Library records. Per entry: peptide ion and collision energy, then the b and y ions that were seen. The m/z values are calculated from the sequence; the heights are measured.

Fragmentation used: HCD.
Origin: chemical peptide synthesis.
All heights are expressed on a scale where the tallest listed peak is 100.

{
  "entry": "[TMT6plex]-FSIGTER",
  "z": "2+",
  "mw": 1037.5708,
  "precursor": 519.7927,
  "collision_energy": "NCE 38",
  "peakList": {"175.119": [100, "y1+"],"304.162": [5, "y2+"],"377.239": [24, "b1+"],"405.209": [2, "y3+"],"462.231": [10, "y4+"],"464.271": [37, "b2+"],"575.315": [6, "y5+"],"577.355": [22, "b3+"],"634.376": [34, "b4+"],"662.347": [23, "y6+"],"735.424": [21, "b5+"],"864.466": [18, "b6+"]}
}

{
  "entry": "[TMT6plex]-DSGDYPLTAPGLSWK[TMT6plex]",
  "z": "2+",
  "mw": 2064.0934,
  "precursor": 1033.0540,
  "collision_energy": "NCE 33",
  "peakList": {"345.197": [15, "b1+"],"376.276": [25, "y1+"],"432.229": [6, "b2+"],"489.251": [4, "b3+"],"562.355": [16, "y2+"],"604.278": [100, "b4+"],"649.387": [20, "y3+"],"762.471": [3, "y4+"],"767.341": [36, "b5+"],"819.493": [3, "y5+"],"864.394": [5, "b6+"],"916.545": [62, "y6+"],"977.478": [11, "b7+"],"987.582": [16, "y7+"],"1078.525": [11, "b8+"],"1088.630": [9, "y8+"],"1149.562": [16, "b9+"],"1201.714": [2, "y9+"],"1298.767": [13, "y10+"],"1303.637": [1, "b11+"],"1416.721": [2, "b12+"],"1461.830": [8, "y11+"]}
}

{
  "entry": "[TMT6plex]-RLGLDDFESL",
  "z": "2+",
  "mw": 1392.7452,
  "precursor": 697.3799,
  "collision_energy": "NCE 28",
  "peakList": {"132.102": [6, "y1+"],"219.134": [22, "y2+"],"348.177": [1, "y3+"],"386.271": [4, "b1+"],"392.748": [56, "b5++"],"450.261": [100, "b6++"],"495.245": [2, "y4+"],"499.355": [1, "b2+"],"523.795": [9, "b7++"],"588.317": [67, "b8++"],"631.833": [34, "b9++"],"669.461": [1, "b4+"],"784.488": [4, "b5+"],"899.515": [5, "b6+"],"1046.583": [3, "b7+"],"1175.626": [7, "b8+"],"1262.658": [1, "b9+"]}
}

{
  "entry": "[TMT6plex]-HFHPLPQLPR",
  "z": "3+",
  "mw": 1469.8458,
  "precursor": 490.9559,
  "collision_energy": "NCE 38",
  "peakList": {"175.119": [9, "y1+"],"272.172": [8, "y2+"],"305.687": [19, "y5++"],"326.182": [37, "b3++"],"362.229": [1, "y6++"],"367.229": [41, "b1+"],"374.708": [9, "b4++"],"385.256": [8, "y3+"],"431.250": [5, "b5++"],"513.314": [11, "y4+"],"514.298": [48, "b2+"],"610.367": [100, "y5+"],"651.356": [35, "b3+"],"723.451": [7, "y6+"],"820.504": [21, "y7+"],"861.493": [1, "b5+"]}
}

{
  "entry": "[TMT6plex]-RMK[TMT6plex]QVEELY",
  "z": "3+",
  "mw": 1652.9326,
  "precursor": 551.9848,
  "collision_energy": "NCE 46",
  "peakList": {"182.081": [100, "y1+"],"193.639": [11, "b1++"],"295.165": [12, "y2+"],"386.271": [30, "b1+"],"437.788": [70, "b3++"],"501.818": [72, "b4++"],"517.312": [42, "b2+"],"551.352": [35, "b5++"],"615.873": [95, "b6++"],"680.395": [18, "b7++"]}
}

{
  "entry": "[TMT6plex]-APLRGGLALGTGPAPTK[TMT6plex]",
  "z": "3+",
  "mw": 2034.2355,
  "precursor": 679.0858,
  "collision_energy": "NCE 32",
  "peakList": {"287.692": [28, "y3++"],"301.207": [20, "b1+"],"323.210": [2, "y4++"],"334.226": [4, "b4++"],"371.737": [3, "y5++"],"376.276": [33, "y1+"],"391.248": [2, "b6++"],"400.247": [2, "y6++"],"447.790": [3, "b7++"],"477.323": [20, "y2+"],"483.308": [10, "b8++"],"511.344": [4, "b3+"],"539.850": [6, "b9++"],"568.361": [12, "b10++"],"574.376": [100, "y3+"],"618.885": [12, "b11++"],"645.413": [19, "y4+"],"647.396": [35, "b12++"],"667.445": [3, "b4+"],"695.922": [9, "b13++"],"724.467": [2, "b5+"],"731.441": [16, "b14++"],"742.466": [18, "y5+"],"781.488": [2, "b6+"],"799.488": [15, "y6+"],"830.491": [2, "b16++"],"868.025": [15, "y16++"],"894.572": [3, "b7+"],"900.535": [4, "y7+"],"957.557": [9, "y8+"],"965.609": [7, "b8+"],"1070.641": [2, "y9+"],"1078.693": [4, "b9+"],"1135.715": [6, "b10+"],"1141.678": [1, "y10+"],"1236.763": [4, "b11+"],"1293.784": [12, "b12+"],"1368.805": [1, "y13+"],"1461.874": [6, "b14+"]}
}

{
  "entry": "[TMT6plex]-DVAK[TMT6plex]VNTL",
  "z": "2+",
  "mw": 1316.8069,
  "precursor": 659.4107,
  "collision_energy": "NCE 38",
  "peakList": {"132.102": [1, "y1+"],"233.150": [5, "y2+"],"345.197": [65, "b1+"],"402.263": [5, "y5++"],"436.784": [62, "b4++"],"444.266": [33, "b2+"],"486.318": [44, "b5++"],"487.316": [3, "y7++"],"515.303": [26, "b3+"],"543.340": [100, "b6++"],"593.863": [54, "b7++"],"803.519": [15, "y5+"],"872.561": [6, "b4+"],"874.556": [22, "y6+"],"971.629": [3, "b5+"],"973.624": [21, "y7+"]}
}

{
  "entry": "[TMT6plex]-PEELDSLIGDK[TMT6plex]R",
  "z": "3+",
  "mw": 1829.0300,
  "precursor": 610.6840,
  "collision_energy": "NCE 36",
  "peakList": {"175.119": [12, "y1+"],"266.692": [100, "y2++"],"324.206": [2, "y3++"],"352.716": [2, "y4++"],"409.258": [3, "y5++"],"456.266": [8, "b2+"],"465.800": [2, "y6++"],"509.316": [59, "y7++"],"532.377": [15, "y2+"],"566.830": [2, "y8++"],"585.308": [13, "b3+"],"623.372": [5, "y9++"],"647.404": [1, "y3+"],"687.893": [6, "y10++"],"698.392": [6, "b4+"],"704.425": [7, "y4+"],"752.414": [2, "y11++"],"813.419": [41, "b5+"],"817.509": [5, "y5+"],"828.466": [18, "b11++"],"900.451": [17, "b6+"],"930.593": [1, "y6+"],"1013.535": [12, "b7+"],"1017.625": [4, "y7+"],"1126.619": [4, "b8+"],"1132.652": [3, "y8+"],"1183.641": [1, "b9+"],"1245.736": [1, "y9+"],"1298.668": [22, "b10+"],"1374.779": [1, "y10+"]}
}

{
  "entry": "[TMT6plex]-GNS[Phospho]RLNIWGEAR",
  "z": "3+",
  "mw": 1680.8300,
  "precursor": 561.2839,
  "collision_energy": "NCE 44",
  "peakList": {"175.119": [91, "y1+"],"246.156": [100, "y2+"],"287.192": [12, "b1+"],"375.199": [4, "y3+"],"401.235": [17, "b2+"],"432.220": [42, "y4+"],"557.809": [3, "y9++"],"618.299": [46, "y5+"],"731.383": [14, "y6+"],"845.426": [14, "y7+"],"958.510": [10, "y8+"]}
}

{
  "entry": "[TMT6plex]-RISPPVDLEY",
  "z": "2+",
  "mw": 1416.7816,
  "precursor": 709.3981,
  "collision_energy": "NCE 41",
  "peakList": {"182.081": [9, "y1+"],"386.271": [9, "b1+"],"390.750": [28, "b5++"],"440.284": [7, "b6++"],"497.798": [100, "b7++"],"499.355": [2, "b2+"],"554.340": [4, "b8++"],"586.387": [6, "b3+"],"618.861": [2, "b9++"],"780.493": [1, "b5+"],"832.409": [2, "y7+"],"879.561": [3, "b6+"],"994.588": [34, "b7+"],"1107.672": [1, "b8+"]}
}

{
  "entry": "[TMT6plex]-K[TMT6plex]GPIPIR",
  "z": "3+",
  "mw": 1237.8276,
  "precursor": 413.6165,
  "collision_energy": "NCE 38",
  "peakList": {"175.119": [72, "y1+"],"288.203": [2, "y2+"],"294.218": [7, "b1++"],"322.728": [35, "b2++"],"371.255": [10, "b3++"],"385.256": [23, "y3+"],"427.797": [100, "b4++"],"476.323": [6, "b5++"],"498.340": [2, "y4+"],"532.865": [13, "b6++"],"595.393": [6, "y5+"],"652.414": [18, "y6+"],"854.586": [4, "b4+"]}
}

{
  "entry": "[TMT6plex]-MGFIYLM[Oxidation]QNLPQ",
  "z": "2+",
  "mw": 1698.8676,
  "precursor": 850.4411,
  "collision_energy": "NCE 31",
  "peakList": {"147.076": [14, "y1+"],"244.129": [100, "y2+"],"357.213": [4, "y3+"],"361.211": [2, "b1+"],"418.232": [1, "b2+"],"565.301": [7, "b3+"],"678.385": [16, "b4+"],"954.532": [15, "b6+"],"1101.567": [6, "b7+"],"1229.626": [2, "b8+"],"1343.669": [6, "b9+"],"1456.753": [5, "b10+"]}
}

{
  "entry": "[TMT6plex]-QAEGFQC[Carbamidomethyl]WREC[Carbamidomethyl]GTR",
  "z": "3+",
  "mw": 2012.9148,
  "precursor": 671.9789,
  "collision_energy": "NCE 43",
  "peakList": {"120.081": [100, "imm F"],"175.119": [72, "y1+"],"276.167": [5, "y2+"],"333.188": [13, "y3+"],"358.229": [58, "b1+"],"429.266": [39, "b2+"],"482.725": [3, "y7++"],"493.219": [30, "y4+"],"558.308": [43, "b3+"],"562.740": [3, "y8++"],"615.330": [78, "b4+"],"622.261": [24, "y5+"],"696.838": [2, "b9++"],"700.303": [4, "y10++"],"728.814": [9, "y11++"],"762.398": [22, "b5+"],"793.335": [3, "y12++"],"828.854": [6, "y13++"],"890.457": [10, "b6+"],"1050.488": [4, "b7+"]}
}